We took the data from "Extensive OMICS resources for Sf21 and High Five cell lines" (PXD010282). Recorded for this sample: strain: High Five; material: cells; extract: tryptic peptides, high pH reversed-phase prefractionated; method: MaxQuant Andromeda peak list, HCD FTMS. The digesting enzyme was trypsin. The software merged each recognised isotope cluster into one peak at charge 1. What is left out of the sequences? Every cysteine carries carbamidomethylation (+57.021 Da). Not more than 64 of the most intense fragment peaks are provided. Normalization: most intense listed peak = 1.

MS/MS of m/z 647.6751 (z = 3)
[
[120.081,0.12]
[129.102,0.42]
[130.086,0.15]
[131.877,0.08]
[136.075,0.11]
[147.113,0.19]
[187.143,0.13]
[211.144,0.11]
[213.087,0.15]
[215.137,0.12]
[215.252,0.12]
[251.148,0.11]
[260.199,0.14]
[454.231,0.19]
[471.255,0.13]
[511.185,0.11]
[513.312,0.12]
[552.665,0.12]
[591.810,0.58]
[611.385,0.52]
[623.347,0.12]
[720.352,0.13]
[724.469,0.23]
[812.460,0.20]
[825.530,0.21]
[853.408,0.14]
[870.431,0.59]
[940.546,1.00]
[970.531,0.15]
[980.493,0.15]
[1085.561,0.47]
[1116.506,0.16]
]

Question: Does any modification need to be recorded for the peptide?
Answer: Modifications to report: none.

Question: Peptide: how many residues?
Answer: It has 17 residues.

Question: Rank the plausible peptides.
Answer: KLDNPTSNMDTLTHLLK - 0.99

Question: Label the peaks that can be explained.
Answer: 129.102 y1-H2O, 130.086 y1-NH3, 147.113 y1, 187.143 y3²⁺, 215.137 int(TL), 251.148 int(HL), 260.199 y2, 454.231 b4-NH3, 471.255 b4, 611.385 y5, 724.469 y6, 825.530 y7, 853.408 b8-NH3, 870.431 b8, 940.546 y8, 1116.506 b10

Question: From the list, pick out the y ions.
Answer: y1, y2, y3, y5, y6, y7 and y8.

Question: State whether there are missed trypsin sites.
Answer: n = 1; after K1.

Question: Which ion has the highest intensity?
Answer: m/z 940.546 is assigned as y8, that is, the last 8 residues (DTLTHLLK), charge 1+.